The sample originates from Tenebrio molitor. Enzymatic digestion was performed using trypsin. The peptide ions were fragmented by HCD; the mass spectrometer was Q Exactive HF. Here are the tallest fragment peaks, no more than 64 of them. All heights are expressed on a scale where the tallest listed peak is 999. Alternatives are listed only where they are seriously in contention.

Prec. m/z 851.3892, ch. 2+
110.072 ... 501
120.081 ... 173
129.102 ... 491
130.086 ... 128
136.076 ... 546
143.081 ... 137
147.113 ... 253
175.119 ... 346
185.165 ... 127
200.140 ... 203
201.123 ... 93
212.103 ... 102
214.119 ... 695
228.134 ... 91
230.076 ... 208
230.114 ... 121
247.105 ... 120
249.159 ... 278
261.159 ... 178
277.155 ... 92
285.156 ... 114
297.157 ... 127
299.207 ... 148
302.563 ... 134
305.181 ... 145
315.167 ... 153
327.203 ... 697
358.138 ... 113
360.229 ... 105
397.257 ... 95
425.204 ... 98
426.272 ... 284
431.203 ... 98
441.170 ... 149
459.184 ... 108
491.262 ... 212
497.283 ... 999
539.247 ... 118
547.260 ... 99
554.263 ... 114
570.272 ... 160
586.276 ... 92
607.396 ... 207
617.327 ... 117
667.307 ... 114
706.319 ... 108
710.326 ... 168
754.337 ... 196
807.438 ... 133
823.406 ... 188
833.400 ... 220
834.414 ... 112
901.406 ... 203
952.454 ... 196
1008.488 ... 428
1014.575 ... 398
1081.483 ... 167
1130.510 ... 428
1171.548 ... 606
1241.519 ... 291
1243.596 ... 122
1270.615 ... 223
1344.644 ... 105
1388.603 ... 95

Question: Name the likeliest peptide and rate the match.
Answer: NDQTITQFSGANYDK 99%

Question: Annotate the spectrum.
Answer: 120.081 immonium F, 129.102 y1-18, 130.086 y1-17, 136.076 immonium Y, 147.113 y1, 230.076 b2, 358.138 b3, 425.204 y3, 441.170 b4-18, 459.184 b4, 539.247 y4, 554.263 b5-18, 667.307 y6, 754.337 y7, 901.406 y8, 1130.510 y10, 1243.596 y11, 1344.644 y12

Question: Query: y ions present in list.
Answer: y1, y3, y4, y6, y7, y8, y10, y11 and y12.

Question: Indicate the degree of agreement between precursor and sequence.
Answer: From the calculated m/z, 851.3894, an error of -0.2 ppm follows.

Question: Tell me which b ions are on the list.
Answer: b2, b3 and b4.